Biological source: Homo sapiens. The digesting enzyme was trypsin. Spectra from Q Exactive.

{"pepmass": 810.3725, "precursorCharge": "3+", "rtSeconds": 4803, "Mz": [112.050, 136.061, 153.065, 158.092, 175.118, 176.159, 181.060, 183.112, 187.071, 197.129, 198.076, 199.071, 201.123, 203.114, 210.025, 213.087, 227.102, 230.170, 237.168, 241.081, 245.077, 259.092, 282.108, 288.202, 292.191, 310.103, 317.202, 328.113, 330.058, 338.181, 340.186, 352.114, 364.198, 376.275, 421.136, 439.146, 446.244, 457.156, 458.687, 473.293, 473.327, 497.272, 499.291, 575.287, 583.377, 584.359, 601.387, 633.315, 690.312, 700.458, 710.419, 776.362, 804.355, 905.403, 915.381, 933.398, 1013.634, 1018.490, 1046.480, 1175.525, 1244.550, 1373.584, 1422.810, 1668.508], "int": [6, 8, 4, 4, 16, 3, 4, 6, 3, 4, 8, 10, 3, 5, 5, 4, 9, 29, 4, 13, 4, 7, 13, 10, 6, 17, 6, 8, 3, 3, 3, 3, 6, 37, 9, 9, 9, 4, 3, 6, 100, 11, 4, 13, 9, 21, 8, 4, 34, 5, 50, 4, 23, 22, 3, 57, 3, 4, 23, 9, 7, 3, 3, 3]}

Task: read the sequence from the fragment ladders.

The neutral mass of the precursor (m/z 810.3725, 3+) is 2428.096 Da.

Reading the y ions from the C-terminus, with water plus a proton (19.018) as the start:
y1 376.275: +357.257 = K(+229.16)
y2 473.327: +97.052 = P
y3 601.387: +128.060 = Q
y4 700.458: +99.071 = V
Interval from the last y ion to the full peptide (MH+): 1728.64 = residues left unassigned

b ions: N-terminus first, starting mass one proton (1.007):
b1 317.202: +316.195 = S with the terminal +229.16
b2 446.244: +129.042 = E
b3 575.287: +129.043 = E
b4 690.312: +115.025 = D
b5 804.355: +114.043 = N
b6 933.398: +129.043 = E
b7 1046.480: +113.082 = L/I
b8 1175.525: +129.045 = E

Joining the ladders at b 1175.525 and y 700.458: 554.13 = residues left unassigned

That gives [TMT6plex]-SEEDNELE(554.13 Da)VQPK[TMT6plex]; these steps do not settle the rest. L is written for L/I.

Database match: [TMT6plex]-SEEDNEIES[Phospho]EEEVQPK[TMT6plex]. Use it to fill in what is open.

- S[Phospho]EEE: calculated 554.126, observed 554.13
Whole peptide: calculated 2428.094 Da, measured 2428.096.

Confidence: almost certain
Peak annotations: intact tag (230.17), y2(2+) (237.17), internal-EE-18 (241.08), internal-ED (245.08), internal-EE (259.09), b1 (317.20), y1 (376.28), b2 (446.24), y2 (473.33), b3 (575.29), y3-18 (583.38), y3-17 (584.36), y3 (601.39), b4 (690.31), y4 (700.46), a5 (776.36), b5 (804.36), a6 (905.40), b6-18 (915.38), b6 (933.40), a7 (1018.49), b7 (1046.48), b8 (1175.53), b9-98 (1244.55), b10-98 (1373.58)